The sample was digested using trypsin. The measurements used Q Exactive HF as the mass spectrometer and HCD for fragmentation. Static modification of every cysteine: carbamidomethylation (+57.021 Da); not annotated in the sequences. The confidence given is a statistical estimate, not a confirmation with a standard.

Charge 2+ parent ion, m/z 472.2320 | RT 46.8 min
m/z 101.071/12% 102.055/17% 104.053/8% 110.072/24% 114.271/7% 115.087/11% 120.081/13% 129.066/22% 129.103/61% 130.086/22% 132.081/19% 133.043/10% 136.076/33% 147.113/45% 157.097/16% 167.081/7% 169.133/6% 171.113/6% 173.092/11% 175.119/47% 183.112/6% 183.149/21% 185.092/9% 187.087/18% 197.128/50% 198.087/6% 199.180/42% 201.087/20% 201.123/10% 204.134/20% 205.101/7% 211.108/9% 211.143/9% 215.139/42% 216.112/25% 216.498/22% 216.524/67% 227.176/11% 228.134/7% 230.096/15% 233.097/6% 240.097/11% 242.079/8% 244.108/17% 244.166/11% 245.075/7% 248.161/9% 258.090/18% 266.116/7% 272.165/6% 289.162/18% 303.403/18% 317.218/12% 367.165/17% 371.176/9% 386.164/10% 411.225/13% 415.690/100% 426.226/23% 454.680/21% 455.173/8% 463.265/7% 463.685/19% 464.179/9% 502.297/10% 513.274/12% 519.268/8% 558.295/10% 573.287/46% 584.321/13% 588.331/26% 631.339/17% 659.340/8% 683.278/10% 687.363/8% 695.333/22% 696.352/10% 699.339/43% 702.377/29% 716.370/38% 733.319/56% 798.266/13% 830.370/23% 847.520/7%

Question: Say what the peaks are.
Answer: y7(2+) = 415.690, y6 = 733.319, y1 = 175.119, y5 = 573.287, imm(H) = 110.072, y4 = 426.226, y7 = 830.370, a2 = 183.149, y3 = 289.162, y6(2+) = 367.165, imm(F) = 120.081, imm(C(cam)) = 133.043, b2 = 211.143, b3 = 371.176, y4-NH3(2+) = 205.101

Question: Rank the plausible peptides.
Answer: LPCFHGGR - 99%
Likely interfering peptide: EIAENALGK/2 at m/z 472.76, with y1 = 147.113, y2 = 204.134, y3 = 317.218, y5 = 502.297, y6 = 631.339, y7 = 702.377